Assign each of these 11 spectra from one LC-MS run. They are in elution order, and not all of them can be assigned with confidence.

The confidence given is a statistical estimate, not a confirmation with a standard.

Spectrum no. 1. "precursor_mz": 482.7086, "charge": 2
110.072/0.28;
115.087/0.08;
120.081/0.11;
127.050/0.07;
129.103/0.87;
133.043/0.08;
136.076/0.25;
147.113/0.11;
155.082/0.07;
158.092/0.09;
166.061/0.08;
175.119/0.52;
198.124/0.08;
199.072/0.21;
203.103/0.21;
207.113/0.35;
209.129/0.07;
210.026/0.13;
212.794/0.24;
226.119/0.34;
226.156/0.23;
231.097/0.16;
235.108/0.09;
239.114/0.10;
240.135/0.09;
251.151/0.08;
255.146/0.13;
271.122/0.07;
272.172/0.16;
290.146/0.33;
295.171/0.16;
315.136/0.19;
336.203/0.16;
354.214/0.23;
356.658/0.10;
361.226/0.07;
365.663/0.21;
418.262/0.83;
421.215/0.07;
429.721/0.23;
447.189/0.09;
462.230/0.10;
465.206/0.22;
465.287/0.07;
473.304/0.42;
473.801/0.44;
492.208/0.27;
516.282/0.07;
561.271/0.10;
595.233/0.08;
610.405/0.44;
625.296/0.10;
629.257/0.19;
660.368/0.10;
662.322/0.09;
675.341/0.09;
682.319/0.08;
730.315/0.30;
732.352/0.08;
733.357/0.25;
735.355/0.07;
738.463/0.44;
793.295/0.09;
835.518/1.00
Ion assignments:
- y1+ +R, 175.119
- y2+ +D, 290.146
- y4+ +SD, 492.208
- y5+ +H, 629.257
- y5++, 315.136
- y6+ +T, 730.315
- y6++, 365.663
- y7++ +Y, 447.189
- b2+ +AY, 235.108
- y1-NH3+, 158.092
- y6-H2O++, 356.658
- a2+, 207.113
- imm(H), 110.072
- imm(Y), 136.076
Match: AYTHSDDR (prob. 99%)
PTMs: none; Error: -2.0 ppm; Bond coverage: 6 of 7; Cleavage: one end was not made by the enzyme

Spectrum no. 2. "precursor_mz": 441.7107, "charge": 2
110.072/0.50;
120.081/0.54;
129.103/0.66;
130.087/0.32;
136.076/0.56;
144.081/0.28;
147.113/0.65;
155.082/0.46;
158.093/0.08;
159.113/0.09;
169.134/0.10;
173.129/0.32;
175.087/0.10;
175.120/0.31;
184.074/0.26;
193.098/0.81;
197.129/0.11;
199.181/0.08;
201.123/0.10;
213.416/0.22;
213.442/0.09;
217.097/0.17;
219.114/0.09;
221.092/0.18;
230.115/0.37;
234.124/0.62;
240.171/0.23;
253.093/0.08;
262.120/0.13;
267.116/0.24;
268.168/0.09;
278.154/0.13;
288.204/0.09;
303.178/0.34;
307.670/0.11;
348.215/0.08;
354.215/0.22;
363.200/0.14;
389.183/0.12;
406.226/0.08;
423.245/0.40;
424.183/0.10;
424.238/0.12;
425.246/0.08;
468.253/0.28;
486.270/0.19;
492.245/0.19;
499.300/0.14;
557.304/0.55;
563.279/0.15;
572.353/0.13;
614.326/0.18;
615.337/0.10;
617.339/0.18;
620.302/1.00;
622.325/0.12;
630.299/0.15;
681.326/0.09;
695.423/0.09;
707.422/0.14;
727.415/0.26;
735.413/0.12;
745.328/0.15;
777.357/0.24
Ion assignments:
- y1+ +R, 175.120
- y3+ +ST, 363.200
- y4+ +E, 492.245
- y5+ +A, 563.279
- y6+ +G, 620.302
- b2+ +NF, 262.120
- y1-NH3+, 158.093
- a2+, 234.124
- imm(F), 120.081
Match: NFGAESTR isolated at M+1 (prob. 99%)
PTMs: none; Bond coverage: 5 of 7

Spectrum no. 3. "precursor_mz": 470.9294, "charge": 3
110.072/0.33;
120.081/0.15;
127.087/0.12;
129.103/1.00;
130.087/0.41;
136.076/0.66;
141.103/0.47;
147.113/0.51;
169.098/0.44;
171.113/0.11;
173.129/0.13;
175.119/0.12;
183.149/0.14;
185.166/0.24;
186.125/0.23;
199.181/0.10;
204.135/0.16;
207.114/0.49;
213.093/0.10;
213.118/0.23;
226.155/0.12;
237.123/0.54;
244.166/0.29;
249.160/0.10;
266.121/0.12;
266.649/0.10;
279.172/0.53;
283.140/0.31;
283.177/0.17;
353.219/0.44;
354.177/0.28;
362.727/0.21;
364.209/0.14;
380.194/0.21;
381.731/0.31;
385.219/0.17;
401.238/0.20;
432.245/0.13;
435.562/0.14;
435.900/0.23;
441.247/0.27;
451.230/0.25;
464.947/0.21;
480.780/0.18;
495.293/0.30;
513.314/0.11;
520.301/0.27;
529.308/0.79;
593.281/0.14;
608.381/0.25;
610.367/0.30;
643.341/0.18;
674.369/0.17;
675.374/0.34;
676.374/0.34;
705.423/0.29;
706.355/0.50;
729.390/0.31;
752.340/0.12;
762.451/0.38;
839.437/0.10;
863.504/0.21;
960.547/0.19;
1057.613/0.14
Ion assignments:
- y1+ +K, 147.113
- y3+ +K(+57.02)Y, 495.293
- y4+ +L, 608.381
- y5+ +P, 705.423
- y5++, 353.219
- y6+ +G, 762.451
- y6++, 381.731
- y7+ +T, 863.504
- y7++, 432.245
- y8+ +P, 960.547
- y8++, 480.780
- y9+ +P, 1057.613
- y9++, 529.308
- b2+ +AP, 169.098
- b4+ +AN, 354.177
- b5+ +P, 451.230
- b8+ +PTG, 706.355
- y1-H2O+, 129.103
- y1-NH3+, 130.087
- y9-H2O++, 520.301
- a2+, 141.103
- PAN internal, 283.140
- PANP internal, 380.194
- imm(Y), 136.076
Match: APANPPTGPLK(+57.02)YK (prob. 75%)

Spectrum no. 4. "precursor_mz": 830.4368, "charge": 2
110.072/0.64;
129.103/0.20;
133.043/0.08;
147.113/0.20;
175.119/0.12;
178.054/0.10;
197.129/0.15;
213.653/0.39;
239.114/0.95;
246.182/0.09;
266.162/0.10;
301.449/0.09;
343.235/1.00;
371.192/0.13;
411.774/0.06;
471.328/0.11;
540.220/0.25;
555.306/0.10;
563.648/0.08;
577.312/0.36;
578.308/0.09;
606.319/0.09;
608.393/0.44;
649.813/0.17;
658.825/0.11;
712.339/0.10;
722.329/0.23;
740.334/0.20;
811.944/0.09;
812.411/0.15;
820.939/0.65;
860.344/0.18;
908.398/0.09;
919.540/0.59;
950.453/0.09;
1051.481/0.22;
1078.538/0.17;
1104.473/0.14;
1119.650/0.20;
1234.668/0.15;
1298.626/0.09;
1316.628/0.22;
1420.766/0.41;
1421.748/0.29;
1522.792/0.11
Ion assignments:
- y1+ +K, 147.113
- y2+ +V, 246.182
- y3+ +P, 343.235
- y4+ +K, 471.328
- y5+ +H, 608.393
- y8+ +PVD, 919.540
- y10+ +SL, 1119.650
- y11+ +D, 1234.668
- y12+ +W, 1420.766
- b2+ +HT, 239.114
- b4+ +WD, 540.220
- b6+ +SL, 740.334
- b9+ +PVD, 1051.481
- b11+ +HK, 1316.628
- b11++, 658.825
- y1-H2O+, 129.103
- b6-H2O+, 722.329
- b11-H2O+, 1298.626
- b11-H2O++, 649.813
- a6+, 712.339
- prec-H2O++, 820.939
- PV internal, 197.129
- HK internal, 266.162
- PVDHK internal, 577.312
- imm(H), 110.072
Match: HTWDSLPVDHKPVK isolated at M+1 (prob. 99%)
PTMs: none; Bond coverage: 9 of 13

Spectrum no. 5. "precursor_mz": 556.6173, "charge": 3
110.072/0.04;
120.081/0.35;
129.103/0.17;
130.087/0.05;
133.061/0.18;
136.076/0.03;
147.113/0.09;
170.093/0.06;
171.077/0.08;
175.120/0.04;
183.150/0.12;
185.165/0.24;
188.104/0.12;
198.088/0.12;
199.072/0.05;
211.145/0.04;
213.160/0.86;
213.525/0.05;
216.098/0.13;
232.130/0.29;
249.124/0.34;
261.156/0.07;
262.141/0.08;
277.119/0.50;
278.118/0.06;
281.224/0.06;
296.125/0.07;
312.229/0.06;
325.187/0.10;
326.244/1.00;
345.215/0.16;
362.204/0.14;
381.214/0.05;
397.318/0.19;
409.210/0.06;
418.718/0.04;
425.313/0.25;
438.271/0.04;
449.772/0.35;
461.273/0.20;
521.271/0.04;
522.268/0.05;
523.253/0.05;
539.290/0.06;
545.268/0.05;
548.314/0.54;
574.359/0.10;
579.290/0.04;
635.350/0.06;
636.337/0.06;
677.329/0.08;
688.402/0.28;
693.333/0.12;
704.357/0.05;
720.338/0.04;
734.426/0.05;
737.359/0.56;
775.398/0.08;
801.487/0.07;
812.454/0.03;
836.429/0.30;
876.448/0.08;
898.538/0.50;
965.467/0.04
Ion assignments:
- y1+ +K, 147.113
- y5+, 461.273
- y7+ +D(+57.02)A, 704.357
- y8+ +A, 775.398
- y9+ +T, 876.448
- b5+, 522.268
- b6+ +G, 579.290
- b7+ +N, 693.333
- y1-H2O+, 129.103
- y1-NH3+, 130.087
- imm(H), 110.072
Match: HVGDLGNVTAD(+57.02)ASGVAK (prob. 40%)

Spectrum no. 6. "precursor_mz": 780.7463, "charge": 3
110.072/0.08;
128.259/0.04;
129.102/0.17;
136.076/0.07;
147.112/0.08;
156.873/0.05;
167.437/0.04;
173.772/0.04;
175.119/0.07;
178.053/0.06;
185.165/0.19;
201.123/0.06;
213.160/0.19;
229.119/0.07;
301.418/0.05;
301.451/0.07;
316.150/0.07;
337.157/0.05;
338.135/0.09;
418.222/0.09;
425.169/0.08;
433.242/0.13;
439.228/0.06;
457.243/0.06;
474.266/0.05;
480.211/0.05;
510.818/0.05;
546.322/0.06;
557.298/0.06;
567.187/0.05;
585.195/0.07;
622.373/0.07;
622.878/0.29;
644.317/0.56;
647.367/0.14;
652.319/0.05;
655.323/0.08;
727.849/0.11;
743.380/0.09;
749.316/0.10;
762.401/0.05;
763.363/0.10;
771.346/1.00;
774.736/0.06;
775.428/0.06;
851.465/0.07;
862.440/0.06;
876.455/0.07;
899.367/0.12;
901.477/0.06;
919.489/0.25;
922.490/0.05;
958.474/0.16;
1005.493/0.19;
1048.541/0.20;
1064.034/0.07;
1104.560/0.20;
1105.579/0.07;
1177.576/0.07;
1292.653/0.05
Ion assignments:
- y1+ +K, 147.112
- y4+ +SAQ, 433.242
- y5+ +I, 546.322
- y6+ +T, 647.367
- y7+ +Q, 775.428
- y9+ +GS, 919.489
- y10+ +E, 1048.541
- y11+ +E, 1177.576
- y20++, 1064.034
- b2+ +VL, 213.160
- y1-H2O+, 129.102
- y9-H2O+, 901.477
- y19-H2O++, 1005.493
- a2+, 185.165
- prec-NH3+++, 774.736
- DLS internal, 316.150
- imm(H), 110.072
Match: VLVGKHDLSVNEEGSQTISAQK isolated at M+1 (prob. 90%)
PTMs: none; Bond coverage: 9 of 21

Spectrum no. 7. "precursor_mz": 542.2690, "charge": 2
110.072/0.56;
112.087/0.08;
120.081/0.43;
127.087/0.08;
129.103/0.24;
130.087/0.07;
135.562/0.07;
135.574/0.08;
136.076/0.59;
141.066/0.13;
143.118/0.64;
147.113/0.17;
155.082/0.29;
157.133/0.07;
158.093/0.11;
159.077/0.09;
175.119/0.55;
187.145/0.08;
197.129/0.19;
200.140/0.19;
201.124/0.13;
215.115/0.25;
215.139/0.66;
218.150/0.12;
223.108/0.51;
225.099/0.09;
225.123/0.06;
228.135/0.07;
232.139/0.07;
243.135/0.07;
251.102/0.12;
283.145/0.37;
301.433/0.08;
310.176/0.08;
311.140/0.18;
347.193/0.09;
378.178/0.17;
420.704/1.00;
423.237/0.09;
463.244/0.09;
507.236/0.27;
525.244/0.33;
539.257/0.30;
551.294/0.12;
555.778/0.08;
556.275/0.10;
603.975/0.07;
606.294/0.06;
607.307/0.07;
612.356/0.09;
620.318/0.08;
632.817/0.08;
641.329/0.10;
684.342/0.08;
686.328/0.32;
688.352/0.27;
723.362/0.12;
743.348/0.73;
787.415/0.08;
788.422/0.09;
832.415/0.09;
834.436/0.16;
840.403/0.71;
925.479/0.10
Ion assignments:
- y1+ +R, 175.119
- y4+ +SNY, 539.257
- y5+ +F, 686.328
- y6+ +G, 743.348
- y7+ +P, 840.403
- y7++, 420.704
- b2+ +EL, 243.135
- y1-NH3+, 158.093
- b2-H2O+, 225.123
- a2+, 215.139
- PG-CO internal, 127.087
- PG internal, 155.082
- imm(R-NH3), 112.087
- imm(F), 120.081
- imm(Y), 136.076
Match: ELPGFSNYR isolated at M+1 (prob. 99%)
PTMs: none; Bond coverage: 5 of 8

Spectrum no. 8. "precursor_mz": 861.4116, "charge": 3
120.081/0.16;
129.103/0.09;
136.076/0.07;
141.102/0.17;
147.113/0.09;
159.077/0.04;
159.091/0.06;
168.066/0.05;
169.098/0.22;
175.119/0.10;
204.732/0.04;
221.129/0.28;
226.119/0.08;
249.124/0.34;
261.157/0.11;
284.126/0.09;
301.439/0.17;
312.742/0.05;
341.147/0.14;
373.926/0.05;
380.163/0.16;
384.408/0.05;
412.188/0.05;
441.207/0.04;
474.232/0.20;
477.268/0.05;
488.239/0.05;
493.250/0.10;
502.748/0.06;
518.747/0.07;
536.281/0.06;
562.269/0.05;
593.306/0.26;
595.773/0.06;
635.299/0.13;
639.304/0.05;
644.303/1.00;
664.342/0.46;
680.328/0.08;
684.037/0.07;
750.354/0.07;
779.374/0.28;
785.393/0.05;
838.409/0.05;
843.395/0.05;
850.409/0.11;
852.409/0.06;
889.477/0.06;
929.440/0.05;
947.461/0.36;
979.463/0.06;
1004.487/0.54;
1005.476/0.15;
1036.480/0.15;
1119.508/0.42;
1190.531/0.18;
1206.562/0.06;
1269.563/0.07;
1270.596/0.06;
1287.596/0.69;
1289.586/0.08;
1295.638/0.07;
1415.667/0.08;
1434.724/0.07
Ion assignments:
- y1+ +R, 175.119
- y4+ +PYT, 536.281
- y5+ +G, 593.306
- y6+ +A, 664.342
- y7+ +D, 779.374
- y8+ +A, 850.409
- y9+ +P, 947.461
- y9++, 474.232
- y10+ +G, 1004.487
- y10++, 502.748
- y11+ +N(+0.98), 1119.508
- y12+ +A, 1190.531
- y12++, 595.773
- y13+ +P, 1287.596
- y13++, 644.303
- y15+ +GA, 1415.667
- b2+ +TF, 249.124
- b3+ +M, 380.163
- b4+ +L, 493.250
- b13+, 1295.638
- y9-H2O+, 929.440
- y13-H2O++, 635.299
- b5-H2O+, 562.269
- b7-H2O+, 750.354
- b9-H2O+, 979.463
- b10-H2O+, 1036.480
- a2+, 221.129
- AP-CO internal, 141.102
- TG internal, 159.077
- AP internal, 169.098
- GAP internal, 226.119
- PAN(+0.98) internal, 284.126
- PAN(+0.98)G internal, 341.147
- imm(F), 120.081
- imm(Y), 136.076
Match: TFMLSTSQTGLGAPAN(+0.98)GPADAGPYTR (prob. 98%)
PTMs: deamidation on N16; Error: +0.4 ppm; Bond coverage: 15 of 25

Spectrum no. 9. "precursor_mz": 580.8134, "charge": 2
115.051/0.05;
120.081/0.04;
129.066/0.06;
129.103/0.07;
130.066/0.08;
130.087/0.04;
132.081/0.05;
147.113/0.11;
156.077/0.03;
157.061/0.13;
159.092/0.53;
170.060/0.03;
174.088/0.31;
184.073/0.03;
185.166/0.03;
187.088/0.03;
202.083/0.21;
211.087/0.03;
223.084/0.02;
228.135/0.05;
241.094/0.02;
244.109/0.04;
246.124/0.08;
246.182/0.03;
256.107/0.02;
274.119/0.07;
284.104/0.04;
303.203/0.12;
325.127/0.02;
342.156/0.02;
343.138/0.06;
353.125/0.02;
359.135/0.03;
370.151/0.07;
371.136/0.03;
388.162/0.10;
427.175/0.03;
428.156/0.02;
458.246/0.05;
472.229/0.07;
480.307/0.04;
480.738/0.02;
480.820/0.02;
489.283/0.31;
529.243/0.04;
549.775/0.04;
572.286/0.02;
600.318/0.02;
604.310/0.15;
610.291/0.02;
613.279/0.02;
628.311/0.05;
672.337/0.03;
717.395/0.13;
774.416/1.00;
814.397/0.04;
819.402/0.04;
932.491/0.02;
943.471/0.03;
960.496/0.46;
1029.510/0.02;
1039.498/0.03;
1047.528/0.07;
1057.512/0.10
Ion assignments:
- y1+ +K, 147.113
- y5+, 672.337
- y6+ +F, 819.402
- y7+ +L, 932.491
- b2+ +LN, 228.135
- y1-H2O+, 129.103
- y1-NH3+, 130.087
- y8-NH3+, 1029.510
- imm(F), 120.081
Match: LNLFYQSFK isolated at M+1 (prob. 70%)

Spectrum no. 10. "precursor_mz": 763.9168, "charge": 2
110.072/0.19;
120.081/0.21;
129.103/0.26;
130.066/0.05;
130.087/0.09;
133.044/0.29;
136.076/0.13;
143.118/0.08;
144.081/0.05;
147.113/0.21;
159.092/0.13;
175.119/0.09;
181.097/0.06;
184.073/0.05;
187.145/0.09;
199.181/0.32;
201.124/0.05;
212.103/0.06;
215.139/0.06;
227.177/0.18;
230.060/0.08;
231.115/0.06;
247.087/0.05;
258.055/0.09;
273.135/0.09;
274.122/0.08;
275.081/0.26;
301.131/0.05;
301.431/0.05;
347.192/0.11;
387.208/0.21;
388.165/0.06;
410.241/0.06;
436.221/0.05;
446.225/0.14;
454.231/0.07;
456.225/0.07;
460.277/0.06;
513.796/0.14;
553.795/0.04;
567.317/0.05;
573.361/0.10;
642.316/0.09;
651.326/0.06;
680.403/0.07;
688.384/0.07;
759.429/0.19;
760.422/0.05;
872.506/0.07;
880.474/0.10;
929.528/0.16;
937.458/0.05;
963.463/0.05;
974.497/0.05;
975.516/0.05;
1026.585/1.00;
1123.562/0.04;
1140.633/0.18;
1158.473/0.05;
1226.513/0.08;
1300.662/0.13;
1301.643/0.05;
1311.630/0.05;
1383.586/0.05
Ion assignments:
- y1+ +K, 147.113
- y3+ +AE, 347.192
- y4+ +I, 460.277
- y5+ +I, 573.361
- y6+ +D, 688.384
- y7+ +A, 759.429
- y8+ +L, 872.506
- y9+ +G, 929.528
- y10+ +P, 1026.585
- y10++, 513.796
- y11+ +N, 1140.633
- y12+ +C(+57.02), 1300.662
- b2+ +LL, 227.177
- b3+ +C(+57.02), 387.208
- y1-H2O+, 129.103
- y1-NH3+, 130.087
- y12-NH3++, 642.316
- b9-NH3+, 937.458
- a2+, 199.181
- NP internal, 212.103
- C(+57.02)N-CO internal, 247.087
- LC(+57.02) internal, 274.122
- C(+57.02)N internal, 275.081
- LC(+57.02)N internal, 388.165
- PGLAD internal, 454.231
- PGLADI internal, 567.317
- imm(C(cam)), 133.044
Match: LLC(+57.02)NPGLADIIAEK (prob. 99%)
PTMs: carbamidomethylation on C3; Error: +1.1 ppm; Bond coverage: 11 of 13; Cleavage: one end was not made by the enzyme

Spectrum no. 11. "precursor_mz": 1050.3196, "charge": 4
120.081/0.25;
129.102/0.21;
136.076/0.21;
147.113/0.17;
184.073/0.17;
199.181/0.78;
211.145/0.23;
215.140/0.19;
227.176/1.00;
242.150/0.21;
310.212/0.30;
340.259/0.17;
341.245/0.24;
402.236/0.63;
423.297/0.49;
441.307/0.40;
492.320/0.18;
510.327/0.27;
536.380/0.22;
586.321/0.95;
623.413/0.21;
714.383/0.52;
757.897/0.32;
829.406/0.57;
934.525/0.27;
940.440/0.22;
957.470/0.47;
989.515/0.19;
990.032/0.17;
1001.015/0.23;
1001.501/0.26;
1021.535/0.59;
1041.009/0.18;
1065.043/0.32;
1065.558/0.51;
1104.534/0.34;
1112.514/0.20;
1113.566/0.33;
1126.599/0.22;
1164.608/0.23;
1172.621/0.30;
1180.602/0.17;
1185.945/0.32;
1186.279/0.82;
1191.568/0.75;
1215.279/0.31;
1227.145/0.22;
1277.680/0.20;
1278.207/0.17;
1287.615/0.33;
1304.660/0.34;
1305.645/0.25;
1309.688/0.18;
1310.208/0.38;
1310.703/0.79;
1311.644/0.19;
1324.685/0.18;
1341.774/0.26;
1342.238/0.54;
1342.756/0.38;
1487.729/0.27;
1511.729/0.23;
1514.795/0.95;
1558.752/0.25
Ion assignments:
- y1+ +K, 147.113
- y4+ +PGT, 402.236
- y6+ +PS, 586.321
- y8+ +GA, 714.383
- y9+ +D, 829.406
- y10+ +Q, 957.470
- y11+ +F, 1104.534
- y12+ +S, 1191.568
- y13+ +L, 1304.660
- y15+ +PL, 1514.795
- y15++, 757.897
- y34+++, 1185.945
- b2+ +LL, 227.176
- b3+ +L, 340.259
- b4+ +T, 441.307
- y1-H2O+, 129.102
- y10-NH3+, 940.440
- y13-NH3+, 1287.615
- b4-H2O+, 423.297
- b5-H2O+, 536.380
- b6-H2O+, 623.413
- a2+, 199.181
- PL internal, 211.145
- LT internal, 215.140
- LQ internal, 242.150
- imm(F), 120.081
- y34+++ M+1, 1186.279
Match: LLLTLSPPEAAADLHRPLAQSM(+15.99)VLQPLLSFQDGAPSPGTK isolated at M+2 (prob. 65%); else LLLTLSPPEAAADLHRPLAQ(+0.98)SM(+15.99)VLQPLLSFQDGAPSPGTK isolated at M+1 (prob. 10%); else LLLTLSPP(+15.99)EAAADLHRPLAQSMVLQPLLSFQDGAPSPGTK isolated at M+2 (prob. 5%); else LLLTLSP(+15.99)PEAAADLHRPLAQSMVLQPLLSFQDGAPSPGTK isolated at M+2 (prob. 5%)

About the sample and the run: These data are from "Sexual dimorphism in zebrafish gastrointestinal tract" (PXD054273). Sample origin: Danio rerio. GI tract homogenized in 1% SDS with sonication; proteins run ~2 cm into 12% SDS-PAGE, in-gel reduction, alkylation and trypsin digestion; peptides extracted with formic acid/acetonitrile; label-free LC-MS/MS on Q Exactive HF. Conditions of this sample: material: gastrointestinal tract. Proteolytic enzyme: trypsin. Spectra were acquired by HCD fragmentation; the instrument was Q Exactive HF.